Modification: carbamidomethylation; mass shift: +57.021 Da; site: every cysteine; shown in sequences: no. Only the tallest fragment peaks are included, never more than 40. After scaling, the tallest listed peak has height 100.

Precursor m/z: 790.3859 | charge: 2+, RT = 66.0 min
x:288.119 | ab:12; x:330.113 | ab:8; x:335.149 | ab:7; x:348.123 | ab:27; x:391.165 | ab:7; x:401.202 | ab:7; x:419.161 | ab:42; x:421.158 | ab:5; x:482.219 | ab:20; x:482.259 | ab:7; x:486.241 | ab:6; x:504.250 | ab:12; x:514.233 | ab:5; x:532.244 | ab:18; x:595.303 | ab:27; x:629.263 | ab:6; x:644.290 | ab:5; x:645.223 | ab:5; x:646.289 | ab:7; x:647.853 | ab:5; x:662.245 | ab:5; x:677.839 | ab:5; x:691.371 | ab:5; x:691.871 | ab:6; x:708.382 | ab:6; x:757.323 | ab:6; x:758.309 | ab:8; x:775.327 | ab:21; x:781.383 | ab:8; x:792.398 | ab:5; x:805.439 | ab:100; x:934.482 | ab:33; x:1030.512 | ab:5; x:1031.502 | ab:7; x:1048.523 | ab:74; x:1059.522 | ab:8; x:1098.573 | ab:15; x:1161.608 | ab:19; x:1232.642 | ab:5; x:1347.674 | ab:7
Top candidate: MTDAINEPILFCR
Probability: 99%
Theoretical neutral mass: 1578.7534 Da; Error: +2.4 ppm; Backbone bonds with an ion: 10 of 12; Protein match: Asparagine--tRNA ligase, cytoplasmic (EDS130_LOCUS24349, A0A813R8R2); Position in protein: 443-455; Measured neutral mass: 1578.757 Da
Peak identities: y2 335.15, y3 482.22, y4 595.30, y5 708.38, y6 805.44, y7 934.48, y8 1048.52, y9 1161.61, y10 1232.64, y11 1347.67, b3 348.12, b4 419.16, b5 532.24, b6 646.29, b7 775.33, y8-H2O 1030.51, y8-NH3 1031.50, b3-H2O 330.11, b5-H2O 514.23, b6-NH3 629.26, b7-H2O 757.32, b7-NH3 758.31, a4 391.17, a5 504.25, precursor-H2O++ 781.38, internal TDA 288.12, internal TDAI 401.20

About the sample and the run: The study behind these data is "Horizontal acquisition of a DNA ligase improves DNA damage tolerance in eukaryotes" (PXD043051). The origin of the sample is Adineta vaga. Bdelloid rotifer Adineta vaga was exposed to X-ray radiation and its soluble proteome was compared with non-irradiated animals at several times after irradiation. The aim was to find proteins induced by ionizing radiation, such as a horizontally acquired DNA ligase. Conditions of this sample: material: whole animal soluble protein extract. The enzyme used for digestion was trypsin. MS/MS acquired on timsTOF Pro.